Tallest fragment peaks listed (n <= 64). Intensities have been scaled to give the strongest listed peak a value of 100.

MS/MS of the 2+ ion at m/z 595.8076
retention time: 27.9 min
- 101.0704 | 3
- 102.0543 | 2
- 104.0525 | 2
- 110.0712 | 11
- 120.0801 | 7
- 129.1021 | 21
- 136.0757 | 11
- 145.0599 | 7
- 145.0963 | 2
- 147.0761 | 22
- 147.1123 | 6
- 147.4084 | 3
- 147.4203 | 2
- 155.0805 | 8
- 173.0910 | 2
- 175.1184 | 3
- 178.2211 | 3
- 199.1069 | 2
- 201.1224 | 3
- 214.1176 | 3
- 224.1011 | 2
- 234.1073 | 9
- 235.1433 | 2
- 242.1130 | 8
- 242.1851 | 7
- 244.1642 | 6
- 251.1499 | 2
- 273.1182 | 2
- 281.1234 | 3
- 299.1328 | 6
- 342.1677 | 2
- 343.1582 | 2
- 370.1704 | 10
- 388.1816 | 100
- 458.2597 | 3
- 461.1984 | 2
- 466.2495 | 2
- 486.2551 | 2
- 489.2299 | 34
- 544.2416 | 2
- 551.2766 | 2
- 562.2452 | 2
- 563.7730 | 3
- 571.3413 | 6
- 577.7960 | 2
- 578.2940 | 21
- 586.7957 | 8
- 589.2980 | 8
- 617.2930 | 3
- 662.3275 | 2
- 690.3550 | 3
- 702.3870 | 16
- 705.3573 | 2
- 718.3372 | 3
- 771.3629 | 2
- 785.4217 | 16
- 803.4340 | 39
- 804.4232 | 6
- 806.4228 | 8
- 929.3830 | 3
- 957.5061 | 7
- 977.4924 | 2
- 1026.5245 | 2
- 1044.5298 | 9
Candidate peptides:
1. LKESLMTPGSGA | near certain
PTMs: none; Chemical formula: C50H87N13O18S; Calculated monoisotopic mass: 1189.6013 Da; Mass error: -0.5 ppm; Matched intensity: 66%; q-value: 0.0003; Termini: one end was not made by the enzyme
Interpreted peaks: y5 = 388.1816, b7 = 803.4340, y6 = 489.2299, y2 = 147.0761, b6 = 702.3870, b7-H2O = 785.4217, y5-H2O = 370.1704, y3 = 234.1073, b10 = 1044.5298, precursor-H2O^2 = 586.7957, internal PG = 155.0805, internal PGS = 242.1130, b2 = 242.1851, internal GS = 145.0599, b9 = 957.5061, internal PGSG = 299.1328, b5 = 571.3413, internal SL = 201.1224, b4 = 458.2597, b11^2 = 551.2766, internal TP = 199.1069, y4-H2O = 273.1182, b10-H2O = 1026.5245, imm(E) = 102.0543, internal PGS-H2O = 224.1011, internal TPGS = 343.1582, imm(M) = 104.0525, internal ESLM = 461.1984

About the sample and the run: Conditions of this sample: run type: standard; material: synthetic tryptic peptide pool. MS2 spectra: HCD, acquired on Orbitrap Fusion ETD. These are synthetic peptides, not a digest.